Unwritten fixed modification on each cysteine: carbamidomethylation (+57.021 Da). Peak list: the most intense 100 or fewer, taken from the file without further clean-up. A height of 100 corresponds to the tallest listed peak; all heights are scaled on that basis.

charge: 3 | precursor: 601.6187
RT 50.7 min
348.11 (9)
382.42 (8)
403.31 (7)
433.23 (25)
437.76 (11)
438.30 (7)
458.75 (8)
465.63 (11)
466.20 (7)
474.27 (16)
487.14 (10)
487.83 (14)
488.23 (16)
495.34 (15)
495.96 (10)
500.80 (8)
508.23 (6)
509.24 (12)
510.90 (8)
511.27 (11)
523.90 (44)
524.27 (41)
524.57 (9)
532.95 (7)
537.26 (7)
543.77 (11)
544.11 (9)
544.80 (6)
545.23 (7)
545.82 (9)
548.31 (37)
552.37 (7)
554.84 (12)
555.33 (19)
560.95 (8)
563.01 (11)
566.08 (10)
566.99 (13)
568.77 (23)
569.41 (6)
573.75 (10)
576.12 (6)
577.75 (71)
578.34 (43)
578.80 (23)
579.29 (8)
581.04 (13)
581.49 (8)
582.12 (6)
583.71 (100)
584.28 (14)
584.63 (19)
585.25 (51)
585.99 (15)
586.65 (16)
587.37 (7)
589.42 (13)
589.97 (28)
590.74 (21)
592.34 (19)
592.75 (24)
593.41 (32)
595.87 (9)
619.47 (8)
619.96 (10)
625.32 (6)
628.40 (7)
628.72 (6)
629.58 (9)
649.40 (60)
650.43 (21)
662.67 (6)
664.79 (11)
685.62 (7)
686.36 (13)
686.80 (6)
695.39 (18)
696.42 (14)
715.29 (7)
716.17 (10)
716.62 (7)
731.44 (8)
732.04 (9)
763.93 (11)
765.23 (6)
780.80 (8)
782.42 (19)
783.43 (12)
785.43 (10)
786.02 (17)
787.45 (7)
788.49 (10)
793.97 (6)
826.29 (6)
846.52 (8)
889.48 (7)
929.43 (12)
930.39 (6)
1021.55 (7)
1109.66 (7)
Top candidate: KDYEIPQFSFDGSNR
Confidence: near certain
Molecular formula: C80H115N21O27 | Precursor error: +4.0 ppm | Neutral mass: 1801.834 Da | Stretches of unproven order: K1-I5, P6-Q7, G12-R15
Identified fragments: 577.75 y_10 2+; 649.40 b_5; 548.31 y_5; 433.23 y_4; 650.43 b_5 isotope; 782.42 y_7; 695.39 y_6; 929.43 y_8; 783.43 y_7 isotope; 554.84 b_9 2+; 511.27 b_8 2+; 437.76 b_7 2+; 595.87 p-H2O 3+; 628.40 b_10 2+; 1021.55 b_8; 930.39 y_8 isotope

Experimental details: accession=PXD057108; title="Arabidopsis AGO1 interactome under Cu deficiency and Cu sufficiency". The sample analysed here came from Arabidopsis thaliana. Conditions of this sample: strain: Col-0; material: seedlings; time: 12 days growth; extract: Strep-Tactin affinity purification of TST-AGO1 complexes. Enzyme used for proteolysis: trypsin. Mass spectrometer Orbitrap Fusion, fragmentation CID. Fragment masses are of low resolution, good to about 0.5 m/z.